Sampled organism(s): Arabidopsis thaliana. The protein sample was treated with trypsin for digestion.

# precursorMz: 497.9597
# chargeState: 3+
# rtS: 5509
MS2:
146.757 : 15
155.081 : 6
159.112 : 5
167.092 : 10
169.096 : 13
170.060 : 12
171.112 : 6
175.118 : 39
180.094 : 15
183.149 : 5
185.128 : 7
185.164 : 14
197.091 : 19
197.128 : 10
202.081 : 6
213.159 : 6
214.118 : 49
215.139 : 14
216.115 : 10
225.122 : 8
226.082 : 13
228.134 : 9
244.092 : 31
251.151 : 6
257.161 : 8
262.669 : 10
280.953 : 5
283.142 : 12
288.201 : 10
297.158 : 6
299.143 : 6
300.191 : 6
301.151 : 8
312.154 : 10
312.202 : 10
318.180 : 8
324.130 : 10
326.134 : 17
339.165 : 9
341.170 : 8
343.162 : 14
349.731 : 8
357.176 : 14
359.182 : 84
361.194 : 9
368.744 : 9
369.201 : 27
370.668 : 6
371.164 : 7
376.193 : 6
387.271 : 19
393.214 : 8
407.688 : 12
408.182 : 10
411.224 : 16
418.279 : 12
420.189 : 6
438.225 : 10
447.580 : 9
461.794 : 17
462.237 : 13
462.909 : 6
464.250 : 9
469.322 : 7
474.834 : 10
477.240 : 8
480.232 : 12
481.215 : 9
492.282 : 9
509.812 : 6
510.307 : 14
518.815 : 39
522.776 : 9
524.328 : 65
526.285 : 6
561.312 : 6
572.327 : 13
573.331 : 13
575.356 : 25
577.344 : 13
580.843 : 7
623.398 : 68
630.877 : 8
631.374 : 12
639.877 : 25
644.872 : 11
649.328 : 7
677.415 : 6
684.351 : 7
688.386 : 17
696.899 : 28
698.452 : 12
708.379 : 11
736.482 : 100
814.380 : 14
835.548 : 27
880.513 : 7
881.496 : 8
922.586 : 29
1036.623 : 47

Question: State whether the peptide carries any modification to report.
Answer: No reportable modification.

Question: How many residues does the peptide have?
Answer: A total of 13 residues.

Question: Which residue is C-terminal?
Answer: Arginine, symbol R.

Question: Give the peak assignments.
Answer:
ion	m/z
y(1) +R	175.118
y(2) +L	288.201
y(3) +V	387.271
y(4) +H	524.328
y(4)++	262.669
y(5) +V	623.398
y(5)++	312.202
y(6) +I	736.482
y(6)++	368.744
y(7) +V	835.548
y(7)++	418.279
y(8) +S	922.586
y(8)++	461.794
y(9) +N	1036.623
y(9)++	518.815
y(10)++ +L	575.356
y(11)++ +E	639.877
y(12)++ +N	696.899
b(2) +VN	214.118
b(3) +E	343.162
y(9)-H2O++	509.812
y(9)-NH3++	510.307
y(11)-H2O++	630.877
y(12)-NH3++	688.386
b(2)-NH3	197.091
b(3)-NH3	326.134
p-NH3+++	492.282
int(VI-CO)	185.164
int(NS)	202.081
int(VI)	213.159
int(NE-H2O)	226.082
int(LN)	228.134
int(NE)	244.092
int(NSV-H2O)	283.142
int(SVI)	300.191
int(NSV)	301.151
int(NEL-H2O)	339.165
int(NEL)	357.176

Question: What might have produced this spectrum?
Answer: VNELNSVIVHVLR [secure]

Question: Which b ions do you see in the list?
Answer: b2 and b3.

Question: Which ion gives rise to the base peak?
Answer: Assignment for m/z 736.482: y(6), i.e. the last 6 residues (IVHVLR), charge 1+.